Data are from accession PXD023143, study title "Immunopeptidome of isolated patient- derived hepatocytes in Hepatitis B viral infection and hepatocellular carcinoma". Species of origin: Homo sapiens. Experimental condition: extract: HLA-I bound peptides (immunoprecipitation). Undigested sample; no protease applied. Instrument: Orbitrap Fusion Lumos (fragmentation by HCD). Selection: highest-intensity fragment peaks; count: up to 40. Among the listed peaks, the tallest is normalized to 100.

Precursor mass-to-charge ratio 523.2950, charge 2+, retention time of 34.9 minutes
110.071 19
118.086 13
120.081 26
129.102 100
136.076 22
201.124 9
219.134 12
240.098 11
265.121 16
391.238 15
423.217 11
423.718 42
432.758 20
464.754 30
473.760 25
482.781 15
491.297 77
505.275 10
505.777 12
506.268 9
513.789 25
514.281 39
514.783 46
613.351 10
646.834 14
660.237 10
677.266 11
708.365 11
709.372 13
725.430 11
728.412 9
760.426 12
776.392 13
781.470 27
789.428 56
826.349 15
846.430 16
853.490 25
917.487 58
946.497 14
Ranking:
1) KQGRTPLM(ox)V - very high
Formula: C44H80N14O13S
Cleavages seen: 4 of 8
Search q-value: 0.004
Observed mass: 1044.575 Da
Order not fixed by the main ion series: G3-L7
Peak annotations: y1 = 118.086, y2-CH4SO = 201.124, y2 = 265.121, b7++ = 391.238, b8++ = 464.754, prec-CH4SO++ = 491.297, prec-NH3++ = 514.783, y7-CH4SO = 725.430, b7 = 781.470, y7 = 789.428, y8-CH4SO = 853.490, y8 = 917.487